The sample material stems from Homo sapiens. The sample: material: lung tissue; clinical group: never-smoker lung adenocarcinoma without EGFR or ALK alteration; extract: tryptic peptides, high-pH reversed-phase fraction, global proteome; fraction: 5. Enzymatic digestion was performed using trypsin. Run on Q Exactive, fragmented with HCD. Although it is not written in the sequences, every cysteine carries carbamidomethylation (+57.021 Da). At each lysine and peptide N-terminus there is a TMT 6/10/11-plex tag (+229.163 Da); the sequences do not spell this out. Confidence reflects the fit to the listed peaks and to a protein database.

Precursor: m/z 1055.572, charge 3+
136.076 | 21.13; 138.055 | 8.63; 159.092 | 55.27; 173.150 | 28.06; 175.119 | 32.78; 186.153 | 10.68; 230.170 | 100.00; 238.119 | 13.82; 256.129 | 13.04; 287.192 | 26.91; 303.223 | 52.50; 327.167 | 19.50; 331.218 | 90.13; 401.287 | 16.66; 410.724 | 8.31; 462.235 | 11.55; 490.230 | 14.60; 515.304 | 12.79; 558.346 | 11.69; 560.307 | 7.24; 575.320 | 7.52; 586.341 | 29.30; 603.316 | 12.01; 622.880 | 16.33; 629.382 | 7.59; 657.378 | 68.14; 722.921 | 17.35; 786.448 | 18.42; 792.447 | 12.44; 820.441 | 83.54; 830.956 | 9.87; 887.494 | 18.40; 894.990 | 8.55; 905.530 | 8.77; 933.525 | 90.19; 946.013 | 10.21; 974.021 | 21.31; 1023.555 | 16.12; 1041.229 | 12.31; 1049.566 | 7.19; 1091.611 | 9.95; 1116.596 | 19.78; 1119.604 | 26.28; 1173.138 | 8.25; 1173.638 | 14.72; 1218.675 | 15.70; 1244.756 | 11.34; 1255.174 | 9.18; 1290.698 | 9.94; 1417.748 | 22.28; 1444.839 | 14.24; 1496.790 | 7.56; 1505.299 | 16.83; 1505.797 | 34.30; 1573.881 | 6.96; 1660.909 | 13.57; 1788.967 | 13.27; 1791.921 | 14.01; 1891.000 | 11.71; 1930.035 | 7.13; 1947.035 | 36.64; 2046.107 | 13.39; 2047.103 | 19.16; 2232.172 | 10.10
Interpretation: TPSAAYLWVGTGASEAEKTGAQELLR
Est. probability: 99%
Elemental formula: C135[13C]8H228N34[15N]2O44
Theoretical neutral mass: 3163.6919 Da
Protein match: Gelsolin (GSN, P06396)
Order taken from the database: P2-S3, G10-T11, G12-A13, G20-E23
Peak annotations:
136.076 | 21.13 (imm(Y)); 138.055 | 8.63 (none); 159.092 | 55.27 (imm(W)); 173.150 | 28.06 (none); 175.119 | 32.78 (y1); 186.153 | 10.68 (none); 230.170 | 100.00 (intact tag); 238.119 | 13.82 (internal PSA-H2O); 256.129 | 13.04 (internal PSA); 287.192 | 26.91 (none); 303.223 | 52.50 (a1); 327.167 | 19.50 (internal PSAA); 331.218 | 90.13 (b1); 401.287 | 16.66 (y3); 410.724 | 8.31 (none); 462.235 | 11.55 (none); 490.230 | 14.60 (internal PSAAY); 515.304 | 12.79 (b3); 558.346 | 11.69 (a4); 560.307 | 7.24 (none); 575.320 | 7.52 (none); 586.341 | 29.30 (b4); 603.316 | 12.01 (internal PSAAYL); 622.880 | 16.33 (y9^2); 629.382 | 7.59 (a5); 657.378 | 68.14 (b5); 722.921 | 17.35 (y11^2); 786.448 | 18.42 (y7); 792.447 | 12.44 (a6); 820.441 | 83.54 (b6); 830.956 | 9.87 (y13^2); 887.494 | 18.40 (y8); 894.990 | 8.55 (y15^2); 905.530 | 8.77 (a7); 933.525 | 90.19 (b7); 946.013 | 10.21 (none); 974.021 | 21.31 (y17^2); 1023.555 | 16.12 (y18^2); 1041.229 | 12.31 (none); 1049.566 | 7.19 (prec-H2O^3); 1091.611 | 9.95 (a8); 1116.596 | 19.78 (y19^2); 1119.604 | 26.28 (b8); 1173.138 | 8.25 (y20^2); 1173.638 | 14.72 (y20^2 iso1); 1218.675 | 15.70 (b9); 1244.756 | 11.34 (y9); 1255.174 | 9.18 (none); 1290.698 | 9.94 (none); 1417.748 | 22.28 (y25^2); 1444.839 | 14.24 (y11); 1496.790 | 7.56 (none); 1505.299 | 16.83 (none); 1505.797 | 34.30 (none); 1573.881 | 6.96 (y12); 1660.909 | 13.57 (y13); 1788.967 | 13.27 (y15); 1791.921 | 14.01 (b16); 1891.000 | 11.71 (none); 1930.035 | 7.13 (none); 1947.035 | 36.64 (y17); 2046.107 | 13.39 (y18); 2047.103 | 19.16 (y18 iso1); 2232.172 | 10.10 (y19)